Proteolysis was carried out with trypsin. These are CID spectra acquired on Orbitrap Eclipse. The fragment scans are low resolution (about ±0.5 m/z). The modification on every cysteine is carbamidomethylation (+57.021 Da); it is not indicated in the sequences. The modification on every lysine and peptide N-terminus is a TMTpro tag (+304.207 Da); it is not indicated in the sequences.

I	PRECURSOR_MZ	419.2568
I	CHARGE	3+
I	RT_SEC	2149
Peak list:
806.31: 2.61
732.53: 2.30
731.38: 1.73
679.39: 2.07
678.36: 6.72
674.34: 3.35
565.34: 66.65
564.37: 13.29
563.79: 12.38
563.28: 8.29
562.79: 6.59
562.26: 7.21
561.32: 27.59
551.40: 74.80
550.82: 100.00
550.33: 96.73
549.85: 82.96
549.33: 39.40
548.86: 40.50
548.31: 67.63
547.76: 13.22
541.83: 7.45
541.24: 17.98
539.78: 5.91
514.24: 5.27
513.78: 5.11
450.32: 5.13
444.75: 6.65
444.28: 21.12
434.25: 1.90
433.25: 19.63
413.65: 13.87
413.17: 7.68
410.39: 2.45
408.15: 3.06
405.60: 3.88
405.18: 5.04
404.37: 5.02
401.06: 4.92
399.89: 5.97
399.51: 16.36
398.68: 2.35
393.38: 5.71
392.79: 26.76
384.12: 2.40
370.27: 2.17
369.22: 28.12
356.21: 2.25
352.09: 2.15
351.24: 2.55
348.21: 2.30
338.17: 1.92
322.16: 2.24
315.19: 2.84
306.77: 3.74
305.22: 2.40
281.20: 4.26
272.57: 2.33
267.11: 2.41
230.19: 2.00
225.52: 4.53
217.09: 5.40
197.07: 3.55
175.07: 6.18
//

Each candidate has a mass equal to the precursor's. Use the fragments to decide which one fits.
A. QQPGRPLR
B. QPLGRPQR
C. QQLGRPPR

(C)

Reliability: 0.99
Assignments: y1 at 175.07; y6++ at 348.21; y3 at 369.22; y3 M+1 at 370.27; prec-H2O+++ at 413.65; b1 at 433.25; b1 M+1 at 434.25; b5++ at 444.28; b7++ at 541.24; b2 at 561.32; b2 M+1 at 562.26; b3 at 674.34; b4 at 731.38